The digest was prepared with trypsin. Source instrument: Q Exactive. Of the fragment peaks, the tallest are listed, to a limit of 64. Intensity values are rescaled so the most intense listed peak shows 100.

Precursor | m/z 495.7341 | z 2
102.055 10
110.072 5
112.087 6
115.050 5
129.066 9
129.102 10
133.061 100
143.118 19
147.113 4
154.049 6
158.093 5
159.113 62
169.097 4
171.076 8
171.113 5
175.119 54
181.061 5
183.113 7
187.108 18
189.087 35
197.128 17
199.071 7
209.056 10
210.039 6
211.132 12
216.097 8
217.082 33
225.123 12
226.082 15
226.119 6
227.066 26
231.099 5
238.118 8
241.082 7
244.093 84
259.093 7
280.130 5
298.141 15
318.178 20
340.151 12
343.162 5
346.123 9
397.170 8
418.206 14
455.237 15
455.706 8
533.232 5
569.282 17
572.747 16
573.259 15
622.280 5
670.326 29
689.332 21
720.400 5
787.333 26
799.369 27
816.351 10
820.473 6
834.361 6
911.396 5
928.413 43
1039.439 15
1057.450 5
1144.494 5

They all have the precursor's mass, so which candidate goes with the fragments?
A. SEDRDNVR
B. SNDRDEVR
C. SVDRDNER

SVDRDNER, option C. Compare the matched b and y ions: 3 for A, 2 for B and 7 for C.

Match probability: 99%
Ions assigned: imm. E = 102.055; imm. R-NH3 = 112.087; y1-NH3 = 158.093; a2 = 159.113; b2-H2O = 169.097; y1 = 175.119; b2 = 187.108; y3 = 418.206; y4 = 533.232; b5 = 573.259; y5 = 689.332; y6-NH3 = 787.333; b7 = 816.351